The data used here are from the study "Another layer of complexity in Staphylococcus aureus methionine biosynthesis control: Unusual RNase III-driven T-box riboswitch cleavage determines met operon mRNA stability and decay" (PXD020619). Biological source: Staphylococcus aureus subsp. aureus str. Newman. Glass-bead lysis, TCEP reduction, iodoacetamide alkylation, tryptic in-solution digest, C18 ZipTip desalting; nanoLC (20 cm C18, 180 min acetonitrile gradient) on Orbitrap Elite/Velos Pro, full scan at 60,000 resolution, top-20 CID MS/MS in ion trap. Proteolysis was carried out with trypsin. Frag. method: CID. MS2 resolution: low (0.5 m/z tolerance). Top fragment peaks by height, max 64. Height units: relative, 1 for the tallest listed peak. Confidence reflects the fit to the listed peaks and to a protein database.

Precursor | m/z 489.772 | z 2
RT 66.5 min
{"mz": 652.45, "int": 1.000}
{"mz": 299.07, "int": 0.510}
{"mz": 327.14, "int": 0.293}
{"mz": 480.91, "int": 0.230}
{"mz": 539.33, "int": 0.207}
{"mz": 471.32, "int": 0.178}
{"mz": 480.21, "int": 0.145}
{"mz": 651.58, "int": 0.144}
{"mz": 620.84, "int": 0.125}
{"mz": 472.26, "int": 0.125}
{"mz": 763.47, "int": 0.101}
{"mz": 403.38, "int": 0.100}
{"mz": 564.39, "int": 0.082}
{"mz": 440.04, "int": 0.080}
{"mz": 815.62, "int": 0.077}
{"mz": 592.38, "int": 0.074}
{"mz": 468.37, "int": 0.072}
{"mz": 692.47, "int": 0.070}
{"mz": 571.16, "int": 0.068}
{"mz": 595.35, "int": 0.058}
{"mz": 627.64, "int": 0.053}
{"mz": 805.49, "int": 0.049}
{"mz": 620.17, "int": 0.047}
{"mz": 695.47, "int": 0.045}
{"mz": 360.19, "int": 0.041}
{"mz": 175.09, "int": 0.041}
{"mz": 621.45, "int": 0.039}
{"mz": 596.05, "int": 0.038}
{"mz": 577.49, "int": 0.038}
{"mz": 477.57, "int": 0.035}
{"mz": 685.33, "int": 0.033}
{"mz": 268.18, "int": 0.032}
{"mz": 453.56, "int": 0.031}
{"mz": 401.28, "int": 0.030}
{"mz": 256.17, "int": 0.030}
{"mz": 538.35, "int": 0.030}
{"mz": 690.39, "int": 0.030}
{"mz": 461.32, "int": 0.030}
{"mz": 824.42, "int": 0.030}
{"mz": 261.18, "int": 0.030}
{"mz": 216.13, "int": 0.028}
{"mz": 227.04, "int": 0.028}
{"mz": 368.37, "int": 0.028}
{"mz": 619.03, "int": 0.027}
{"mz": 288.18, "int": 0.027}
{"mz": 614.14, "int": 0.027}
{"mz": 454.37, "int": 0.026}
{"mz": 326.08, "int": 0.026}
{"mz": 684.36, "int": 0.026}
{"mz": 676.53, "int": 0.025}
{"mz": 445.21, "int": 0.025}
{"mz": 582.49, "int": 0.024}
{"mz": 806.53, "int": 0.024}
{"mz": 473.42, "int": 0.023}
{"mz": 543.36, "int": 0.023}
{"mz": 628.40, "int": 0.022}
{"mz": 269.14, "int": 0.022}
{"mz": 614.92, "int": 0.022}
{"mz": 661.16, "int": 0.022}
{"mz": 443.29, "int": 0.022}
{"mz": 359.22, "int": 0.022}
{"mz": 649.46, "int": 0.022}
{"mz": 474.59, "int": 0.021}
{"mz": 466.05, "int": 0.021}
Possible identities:
1. YYLAEAIK(+8) (confidence 50%)
2. YYIAEAIK(+8) (confidence 50%)
Interpreted peaks for the first candidate: y2 268.18, y4 468.37, y5 539.33, y6 652.45, b2 327.14, b3 440.04, b7 824.42, a2 299.07, precursor-18^2 480.91